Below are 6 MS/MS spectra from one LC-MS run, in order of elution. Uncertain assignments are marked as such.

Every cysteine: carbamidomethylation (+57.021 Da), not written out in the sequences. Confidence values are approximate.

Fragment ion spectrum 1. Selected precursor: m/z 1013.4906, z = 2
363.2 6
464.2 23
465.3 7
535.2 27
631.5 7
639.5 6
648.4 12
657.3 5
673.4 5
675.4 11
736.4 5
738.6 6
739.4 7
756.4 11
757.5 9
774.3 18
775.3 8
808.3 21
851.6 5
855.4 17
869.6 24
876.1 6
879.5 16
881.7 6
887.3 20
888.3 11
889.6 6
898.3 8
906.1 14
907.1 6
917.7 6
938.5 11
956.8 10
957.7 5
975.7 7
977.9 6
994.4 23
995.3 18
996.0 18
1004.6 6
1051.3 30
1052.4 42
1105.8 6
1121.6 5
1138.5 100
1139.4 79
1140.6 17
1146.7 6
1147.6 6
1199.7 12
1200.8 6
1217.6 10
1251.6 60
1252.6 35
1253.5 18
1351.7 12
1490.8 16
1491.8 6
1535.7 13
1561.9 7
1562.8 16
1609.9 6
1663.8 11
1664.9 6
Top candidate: TLTSSGQVISGDACIATSTR picked at isotope +1 (90%)
PTMs: only the fixed ones
Precursor neutral mass: 2024.967 Da (M+1 peak)
Peaks accounted for: 363.2 is y3, 464.2 is y4, 535.2 is y5, 648.4 is y6, 808.3 is y7, 879.5 is y8, 994.4 is y9, 1051.3 is y10, 1138.5 is y11, 1251.6 is y12, 1535.7 is y15, 855.4 is y17 2+, 906.1 is y18 2+, 675.4 is b7, 774.3 is b8, 887.3 is b9, 1146.7 is b12, 1217.6 is b13, 657.3 is b7-H2O, 756.4 is b8-H2O, 465.3 is y4 13C, 775.3 is b8 13C, 888.3 is b9 13C, 995.3 is y9 13C, 1139.4 is y11 13C, 1147.6 is b12 13C, 1252.6 is y12 13C

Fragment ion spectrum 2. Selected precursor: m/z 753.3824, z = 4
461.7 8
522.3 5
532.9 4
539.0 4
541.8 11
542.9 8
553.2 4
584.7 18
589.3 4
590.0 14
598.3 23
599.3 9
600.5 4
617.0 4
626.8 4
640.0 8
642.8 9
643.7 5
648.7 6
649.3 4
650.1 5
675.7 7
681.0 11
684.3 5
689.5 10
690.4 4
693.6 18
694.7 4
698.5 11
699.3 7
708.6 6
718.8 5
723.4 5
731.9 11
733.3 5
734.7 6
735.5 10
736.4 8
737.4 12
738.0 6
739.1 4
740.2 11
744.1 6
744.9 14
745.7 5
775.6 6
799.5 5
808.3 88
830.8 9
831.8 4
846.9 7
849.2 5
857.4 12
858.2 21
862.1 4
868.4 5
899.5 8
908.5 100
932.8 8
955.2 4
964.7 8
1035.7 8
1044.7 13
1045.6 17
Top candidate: LTGHIGPVM(ox)CLTVTQTSNQHDLVVTGSK picked at isotope +1 (55%) or LTGHIGPVM(ox)CLTVTQ(deam)TSNQHDLVVTGSK (25%) or something unlisted (20%)
Precursor neutral mass: 3009.500 Da (M+1 peak)
Peaks accounted for for the leading candidate: 642.8 is y12 2+, 693.6 is y13 2+, 808.3 is y15 2+, 857.4 is y16 2+, 1044.7 is y19 2+, 522.3 is b5, 461.7 is b9 2+, 541.8 is b10 2+, 598.3 is b11 2+, 698.5 is b13 2+, 1035.7 is y19-H2O 2+

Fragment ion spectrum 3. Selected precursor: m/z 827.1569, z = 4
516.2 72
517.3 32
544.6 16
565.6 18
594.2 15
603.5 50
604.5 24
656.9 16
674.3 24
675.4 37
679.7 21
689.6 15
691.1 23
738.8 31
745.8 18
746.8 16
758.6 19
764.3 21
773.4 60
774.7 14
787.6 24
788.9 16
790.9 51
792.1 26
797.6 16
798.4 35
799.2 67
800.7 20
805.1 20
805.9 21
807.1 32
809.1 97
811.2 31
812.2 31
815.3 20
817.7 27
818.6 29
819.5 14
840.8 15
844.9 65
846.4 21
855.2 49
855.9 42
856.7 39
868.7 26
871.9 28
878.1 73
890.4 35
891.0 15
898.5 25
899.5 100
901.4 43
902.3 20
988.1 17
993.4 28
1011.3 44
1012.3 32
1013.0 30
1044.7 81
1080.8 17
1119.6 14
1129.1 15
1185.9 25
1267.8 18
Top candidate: AITSAQGEHQIN(deam)QM(ox)ALSPSGSMLYVASGNAVR (25%) or AITSAQGEHQINQ(deam)M(ox)ALSPSGSMLYVASGNAVR (20%) or AITSAQGEHQ(deam)INQM(ox)ALSPSGSMLYVASGNAVR (20%) or AITSAQ(deam)GEHQINQM(ox)ALSPSGSMLYVASGNAVR (15%) or something unlisted (20%)
Precursor neutral mass: 3304.598 Da
Peaks accounted for for the leading candidate: 516.2 is y5, 603.5 is y6, 674.3 is y7, 773.4 is y8, 798.4 is y16 2+, 855.2 is y17 2+, 890.4 is y18 2+, 855.9 is b16 2+, 899.5 is b17 2+, 1129.1 is b22 2+, 1185.9 is b23 2+, 517.3 is y5 13C, 604.5 is y6 13C

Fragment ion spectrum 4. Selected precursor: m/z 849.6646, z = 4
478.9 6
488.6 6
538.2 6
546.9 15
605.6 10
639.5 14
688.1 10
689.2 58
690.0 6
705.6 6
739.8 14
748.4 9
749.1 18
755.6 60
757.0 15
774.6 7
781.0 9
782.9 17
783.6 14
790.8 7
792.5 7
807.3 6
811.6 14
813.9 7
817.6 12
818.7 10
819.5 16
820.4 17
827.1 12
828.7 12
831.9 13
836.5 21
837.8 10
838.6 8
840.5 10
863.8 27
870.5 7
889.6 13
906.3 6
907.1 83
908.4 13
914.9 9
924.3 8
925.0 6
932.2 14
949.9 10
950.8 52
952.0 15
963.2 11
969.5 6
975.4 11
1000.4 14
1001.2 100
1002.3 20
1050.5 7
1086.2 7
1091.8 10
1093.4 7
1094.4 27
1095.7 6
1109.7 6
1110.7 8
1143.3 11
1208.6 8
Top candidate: QSSGLYSLSSVVSVTSSSQ(deam)PVTCNVAHPATN(deam)TK (40%) or Q(deam)SSGLYSLSSVVSVTSSSQPVTCNVAHPATN(deam)TK (15%) or QSSGLYSLSSVVSVTSSSQ(deam)PVTCN(deam)VAHPATNTK (10%) or QSSGLYSLSSVVSVTSSSQPVTCN(deam)VAHPATNTK picked at isotope +1 (10%) or something unlisted (25%)
Precursor neutral mass: 3394.629 Da
Peaks accounted for for the leading candidate: 840.5 is y8, 820.4 is y15 2+, 863.8 is y16 2+, 907.1 is y17 2+, 605.6 is y17 3+, 950.8 is y18 2+, 1001.2 is y19 2+, 1094.4 is y21 2+, 975.4 is y28 3+, 836.5 is b8, 1109.7 is b11, 1208.6 is b12, 782.9 is b16-H2O 2+

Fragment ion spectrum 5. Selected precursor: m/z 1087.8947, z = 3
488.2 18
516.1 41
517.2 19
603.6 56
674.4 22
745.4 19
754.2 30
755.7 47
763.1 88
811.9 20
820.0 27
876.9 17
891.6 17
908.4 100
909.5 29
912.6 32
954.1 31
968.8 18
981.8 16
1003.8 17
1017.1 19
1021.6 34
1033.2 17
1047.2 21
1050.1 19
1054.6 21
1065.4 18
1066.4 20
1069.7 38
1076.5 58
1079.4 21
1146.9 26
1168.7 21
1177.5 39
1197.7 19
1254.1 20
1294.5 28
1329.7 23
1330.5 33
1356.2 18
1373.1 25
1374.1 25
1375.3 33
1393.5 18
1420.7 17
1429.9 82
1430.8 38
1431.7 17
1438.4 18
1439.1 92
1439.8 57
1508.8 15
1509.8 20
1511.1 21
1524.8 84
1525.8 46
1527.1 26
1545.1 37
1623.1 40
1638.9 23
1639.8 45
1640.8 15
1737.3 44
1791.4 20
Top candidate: TVAIPSGESQINQIALN(deam)PTGTFLYAASGNAVR (50%) or TVAIPSGESQINQIALNPTGTFLYAASGNAVR picked at isotope +1 (15%) or something unlisted (35%)
Precursor neutral mass: 3260.662 Da
Peaks accounted for for the leading candidate: 516.1 is y5, 603.6 is y6, 674.4 is y7, 745.4 is y8, 908.4 is y9, 1021.6 is y10, 1168.7 is y11, 1524.8 is y15, 763.1 is y15 2+, 1639.8 is y16, 876.9 is y17 2+, 912.6 is y18 2+, 1033.2 is y20 2+, 1146.9 is y22 2+, 1254.1 is y24 2+, 1197.7 is b12, 1509.8 is b15, 1623.1 is b16, 1177.5 is b23 2+, 1330.5 is b26 2+, 1374.1 is b27 2+, 891.6 is y9-NH3, 1420.7 is b14-H2O, 1393.5 is b28-H2O 2+, 755.7 is b8 or b15 2+, 968.8 is b19 2+ or y19 2+, 1439.1 is y28 2+ or b14, 517.2 is y5 13C, 909.5 is y9 13C, 1525.8 is y15 13C, 1640.8 is y16 13C

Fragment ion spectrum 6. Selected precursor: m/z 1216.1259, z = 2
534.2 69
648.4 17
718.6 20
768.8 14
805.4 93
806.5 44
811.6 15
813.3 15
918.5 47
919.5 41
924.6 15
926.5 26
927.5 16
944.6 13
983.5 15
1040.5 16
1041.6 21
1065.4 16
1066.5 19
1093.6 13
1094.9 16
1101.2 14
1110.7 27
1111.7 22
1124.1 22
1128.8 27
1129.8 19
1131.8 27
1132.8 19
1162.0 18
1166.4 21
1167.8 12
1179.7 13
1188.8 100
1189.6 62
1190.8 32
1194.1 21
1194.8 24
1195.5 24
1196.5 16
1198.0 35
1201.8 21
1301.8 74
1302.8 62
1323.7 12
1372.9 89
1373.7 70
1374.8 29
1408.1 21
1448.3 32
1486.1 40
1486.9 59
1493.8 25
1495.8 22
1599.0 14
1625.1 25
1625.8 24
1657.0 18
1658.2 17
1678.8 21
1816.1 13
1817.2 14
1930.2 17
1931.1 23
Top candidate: EGISINCGLLALGN(deam)VISALGDQSK picked at isotope +1 (90%)
PTMs: deamidation on N14
Precursor neutral mass: 2430.237 Da (M+1 peak)
Peaks accounted for: 534.2 is y5, 805.4 is y8, 918.5 is y9, 1189.6 is y12, 1373.7 is y14, 1486.9 is y15, 1657.0 is y17, 1931.1 is y19, 1625.8 is b16, 813.3 is b8-H2O, 926.5 is b9-H2O, 1040.5 is b10-NH3, 1110.7 is b11-H2O, 1495.8 is b15-NH3, 806.5 is y8 13C, 1111.7 is b11-H2O 13C, 1190.8 is y12 13C, 1374.8 is y14 13C, 1658.2 is y17 13C

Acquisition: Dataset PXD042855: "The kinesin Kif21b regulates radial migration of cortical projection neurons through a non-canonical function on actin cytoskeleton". Sampled organism(s): Mus musculus. Sample details: material: brain cortex; time: embryonic day 18. Enzyme used for proteolysis: trypsin. Mass spectrometer Orbitrap Exploris 480, fragmentation CID. Expect fragment mass errors of up to 0.5 m/z.